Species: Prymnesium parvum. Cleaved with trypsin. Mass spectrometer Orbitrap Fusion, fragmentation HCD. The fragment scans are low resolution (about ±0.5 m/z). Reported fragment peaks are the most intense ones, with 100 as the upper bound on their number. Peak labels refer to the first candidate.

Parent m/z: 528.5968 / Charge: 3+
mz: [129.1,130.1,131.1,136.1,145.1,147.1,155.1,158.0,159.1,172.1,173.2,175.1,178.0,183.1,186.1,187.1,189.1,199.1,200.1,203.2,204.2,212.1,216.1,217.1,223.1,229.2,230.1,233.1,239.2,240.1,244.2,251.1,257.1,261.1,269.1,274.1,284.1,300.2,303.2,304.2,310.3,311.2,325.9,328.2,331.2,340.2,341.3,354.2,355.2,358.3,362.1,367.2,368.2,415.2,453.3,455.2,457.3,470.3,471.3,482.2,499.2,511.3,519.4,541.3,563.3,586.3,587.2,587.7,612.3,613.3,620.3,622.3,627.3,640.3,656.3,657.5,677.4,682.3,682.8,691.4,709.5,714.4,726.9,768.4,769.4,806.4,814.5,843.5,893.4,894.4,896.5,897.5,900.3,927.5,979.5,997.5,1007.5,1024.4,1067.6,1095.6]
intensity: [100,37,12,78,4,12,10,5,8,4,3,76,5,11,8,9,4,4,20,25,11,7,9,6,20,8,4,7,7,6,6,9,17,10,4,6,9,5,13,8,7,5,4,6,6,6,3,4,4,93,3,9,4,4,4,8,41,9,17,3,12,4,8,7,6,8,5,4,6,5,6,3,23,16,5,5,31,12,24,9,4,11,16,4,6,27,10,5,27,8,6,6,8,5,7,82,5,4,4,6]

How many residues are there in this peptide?
It has 17 residues.

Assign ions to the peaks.
129.1 → y1-H2O
147.1 → y1
175.1 → a2
187.1 → y2-NH3
203.2 → b2
204.2 → y2
244.2 → y3-NH3
261.1 → y3
303.2 → a3
331.2 → b3
340.2 → y4-H2O
358.3 → y4
453.3 → y5-H2O
471.3 → y5
499.2 → y11^2
563.3 → y12^2
627.3 → y14^2
640.3 → y7-NH3
714.4 → y8
726.9 → y16^2
843.5 → y9
927.5 → b10
997.5 → y11

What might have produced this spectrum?
MAQGAKPGEGGELPGGK 0.99

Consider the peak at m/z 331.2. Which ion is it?
m/z 331.2 is labelled b3, which refers to the first 3 residues (MAQ), charge 1+.

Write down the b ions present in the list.
b2, b3 and b10.

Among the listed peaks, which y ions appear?
y1, y2, y3, y4, y5, y8, y9, y11, y12, y14 and y16.

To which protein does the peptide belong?
Glutamate synthase [NADH] (AB1Y20_018047, A0AB34JQM8), residues 989 to 1005.